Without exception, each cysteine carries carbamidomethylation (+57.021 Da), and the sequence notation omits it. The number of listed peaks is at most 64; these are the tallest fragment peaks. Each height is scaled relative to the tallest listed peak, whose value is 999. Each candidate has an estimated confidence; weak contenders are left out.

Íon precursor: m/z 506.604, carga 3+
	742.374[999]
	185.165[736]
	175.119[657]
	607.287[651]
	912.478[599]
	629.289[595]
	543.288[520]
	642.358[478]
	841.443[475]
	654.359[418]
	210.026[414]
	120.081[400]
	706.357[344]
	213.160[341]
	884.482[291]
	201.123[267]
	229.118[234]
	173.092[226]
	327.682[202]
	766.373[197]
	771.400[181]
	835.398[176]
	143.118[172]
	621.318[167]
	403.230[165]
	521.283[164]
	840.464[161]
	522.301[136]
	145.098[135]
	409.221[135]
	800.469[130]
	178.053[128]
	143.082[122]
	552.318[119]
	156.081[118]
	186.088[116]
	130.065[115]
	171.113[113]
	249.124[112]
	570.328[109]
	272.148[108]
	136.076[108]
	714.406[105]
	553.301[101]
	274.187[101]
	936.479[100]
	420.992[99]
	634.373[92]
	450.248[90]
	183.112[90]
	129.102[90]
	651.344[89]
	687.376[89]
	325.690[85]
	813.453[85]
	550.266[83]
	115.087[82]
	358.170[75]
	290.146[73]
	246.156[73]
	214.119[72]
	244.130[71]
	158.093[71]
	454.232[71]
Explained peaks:
y1-17 158.093
y1 175.119
a2 185.165
b2 213.160
int(TAA) 244.130
y2 290.146
int(TAAN) 358.170
y3 403.230
y5-64 543.288
y4 550.266
b6-18 552.318
b6-17 553.301
b6 570.328
y5 607.287
y6-64 642.358
y6 706.357
y7-64 771.400
y7 835.398
y8-64 884.482
Top hit: VLTAANLEVGM(+15.99)LDR - 0.99
Mods: oxidation on M11
Monoisotopic mass: 1516.7919 Da
Bond coverage: 9 of 13
Species: Frankia alni
Order not shown by the fragments: V1-L2, T3-N6

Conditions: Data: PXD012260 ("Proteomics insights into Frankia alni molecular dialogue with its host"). The origin of the sample is Frankia alni ACN14a. Conditions of this sample: strain: ACN14a. Digestion: trypsin. Instrument for these spectra: Q Exactive.